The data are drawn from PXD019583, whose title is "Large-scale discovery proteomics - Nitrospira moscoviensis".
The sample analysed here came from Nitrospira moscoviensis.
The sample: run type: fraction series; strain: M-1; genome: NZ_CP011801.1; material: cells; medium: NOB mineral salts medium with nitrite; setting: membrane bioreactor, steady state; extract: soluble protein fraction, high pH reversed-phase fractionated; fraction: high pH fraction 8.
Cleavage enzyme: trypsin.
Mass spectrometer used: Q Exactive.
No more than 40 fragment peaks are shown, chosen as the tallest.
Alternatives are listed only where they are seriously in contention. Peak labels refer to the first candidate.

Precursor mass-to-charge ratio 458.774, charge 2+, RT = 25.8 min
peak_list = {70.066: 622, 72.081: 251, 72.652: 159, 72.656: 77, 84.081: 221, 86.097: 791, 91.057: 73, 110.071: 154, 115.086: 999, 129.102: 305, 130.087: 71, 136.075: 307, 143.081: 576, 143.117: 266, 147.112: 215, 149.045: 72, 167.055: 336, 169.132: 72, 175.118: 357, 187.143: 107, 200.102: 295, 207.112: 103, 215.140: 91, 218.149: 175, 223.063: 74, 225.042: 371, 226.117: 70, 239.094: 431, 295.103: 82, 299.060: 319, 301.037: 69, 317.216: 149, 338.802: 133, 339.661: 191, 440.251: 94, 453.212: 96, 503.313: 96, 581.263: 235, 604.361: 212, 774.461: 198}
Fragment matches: y1 (147.112) | y2 (218.149) | y3 (317.216) | y5 (503.313) | y6 (604.361) | y8 (774.461) | b2 (143.081) | b3 (200.102) | y1-H2O (129.102) | y1-NH3 (130.087) | a2 (115.086) | internal-LT-CO (187.143) | internal-LT (215.140) | imm. V (72.081) | imm. K-NH3 (84.081) | imm. L/I (86.097)
Best hit: AAGLTSVVAK, 99%
Mods: none
Elemental formula: C40H73N11O13
Intensity explained: 50%
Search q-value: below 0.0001
Species: Nitrospira moscoviensis
Precursor neutral mass: 915.533 Da
Order not fixed by the main ion series: S6-V7